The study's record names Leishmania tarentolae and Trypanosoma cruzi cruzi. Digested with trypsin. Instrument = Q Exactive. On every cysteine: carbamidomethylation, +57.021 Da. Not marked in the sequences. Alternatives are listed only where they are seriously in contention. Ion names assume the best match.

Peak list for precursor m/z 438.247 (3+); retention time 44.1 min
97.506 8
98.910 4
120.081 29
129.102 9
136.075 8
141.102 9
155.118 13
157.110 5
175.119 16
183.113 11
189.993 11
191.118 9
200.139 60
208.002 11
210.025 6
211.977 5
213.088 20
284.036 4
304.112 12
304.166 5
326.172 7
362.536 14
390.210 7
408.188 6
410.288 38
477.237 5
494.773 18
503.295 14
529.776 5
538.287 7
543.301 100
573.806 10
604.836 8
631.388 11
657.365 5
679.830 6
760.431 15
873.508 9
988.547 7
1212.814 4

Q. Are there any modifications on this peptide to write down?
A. None to report.

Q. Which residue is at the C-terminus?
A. Residue: arginine (R).

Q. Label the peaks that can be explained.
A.
- 157.110: y1-18
- 175.119: y1
- 200.139: a2
- 213.088: internal PD
- 304.166: y2
- 326.172: internal IPD
- 362.536: y9^3+
- 494.773: y8^2+
- 503.295: y4
- 543.301: y9^2+
- 631.388: y5
- 760.431: y6
- 873.508: y7
- 988.547: y8

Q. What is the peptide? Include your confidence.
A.
1. NIPDIEKAKER | confident